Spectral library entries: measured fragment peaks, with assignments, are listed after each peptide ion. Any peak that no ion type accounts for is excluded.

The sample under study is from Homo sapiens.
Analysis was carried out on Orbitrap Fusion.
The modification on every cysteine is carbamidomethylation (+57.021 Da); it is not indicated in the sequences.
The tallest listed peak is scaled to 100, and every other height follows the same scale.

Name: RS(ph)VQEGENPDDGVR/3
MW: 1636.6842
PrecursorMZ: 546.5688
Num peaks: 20
175.1169 14 y1
187.0688 13 internal-EG
325.1938 20 b3-H3PO4
329.6571 66 y6^2
331.2042 42 y3
446.2289 30 y4
453.2509 14 b4-H3PO4
551.2257 19 b4
561.2529 28 y5
582.2941 16 b5-H3PO4
639.3115 21 b6-H3PO4
640.3020 9 y6-H2O
658.3044 100 y6
680.2665 17 b5
737.2855 15 b6
768.3493 21 b7-H3PO4
772.3419 22 y7
866.3243 18 b7
882.3900 20 b8-H3PO4
883.3807 7 y8-H2O
How sure: 99%